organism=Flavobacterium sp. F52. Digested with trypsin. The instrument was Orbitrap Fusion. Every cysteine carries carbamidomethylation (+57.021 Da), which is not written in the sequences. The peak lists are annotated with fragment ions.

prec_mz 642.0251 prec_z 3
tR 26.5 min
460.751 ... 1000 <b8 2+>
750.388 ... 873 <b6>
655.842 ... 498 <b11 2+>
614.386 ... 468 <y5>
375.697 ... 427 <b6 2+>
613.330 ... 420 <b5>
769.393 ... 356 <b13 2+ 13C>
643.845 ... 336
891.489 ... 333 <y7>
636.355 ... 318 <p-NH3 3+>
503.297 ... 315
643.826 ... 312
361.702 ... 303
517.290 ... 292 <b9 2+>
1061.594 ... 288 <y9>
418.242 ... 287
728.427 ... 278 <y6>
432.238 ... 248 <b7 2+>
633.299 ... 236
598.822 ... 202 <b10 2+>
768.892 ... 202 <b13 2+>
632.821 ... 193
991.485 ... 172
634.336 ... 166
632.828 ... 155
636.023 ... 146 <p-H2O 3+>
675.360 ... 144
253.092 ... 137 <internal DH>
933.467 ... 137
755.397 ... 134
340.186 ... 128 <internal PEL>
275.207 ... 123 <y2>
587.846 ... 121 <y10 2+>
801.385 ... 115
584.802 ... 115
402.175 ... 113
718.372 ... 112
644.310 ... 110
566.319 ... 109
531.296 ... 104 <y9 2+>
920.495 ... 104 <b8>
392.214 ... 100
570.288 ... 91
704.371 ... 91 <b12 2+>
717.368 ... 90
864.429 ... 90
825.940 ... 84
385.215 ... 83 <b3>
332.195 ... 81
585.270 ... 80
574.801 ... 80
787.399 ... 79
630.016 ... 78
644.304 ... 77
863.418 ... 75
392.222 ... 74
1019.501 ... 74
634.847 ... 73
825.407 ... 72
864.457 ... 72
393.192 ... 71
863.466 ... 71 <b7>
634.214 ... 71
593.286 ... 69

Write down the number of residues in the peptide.
A total of 16 residues.

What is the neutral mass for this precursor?
1923.053 Da; that is (m/z − 1.00728) times 3.

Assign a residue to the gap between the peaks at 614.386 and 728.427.
Gap of 114.041 observed, consistent with residue mass 114.043 for asparagine (N).

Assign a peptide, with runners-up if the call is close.
1. IDRLDHLGIYNPELKK	firm, 99%

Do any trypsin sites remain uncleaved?
Missed after R3 and K15; count 2.

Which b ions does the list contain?
b3, b5, b6, b7, b8, b9, b10, b11, b12 and b13.

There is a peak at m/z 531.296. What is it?
Assignment for m/z 531.296: y9 2+, i.e. the last 9 residues (GIYNPELKK), charge 2+.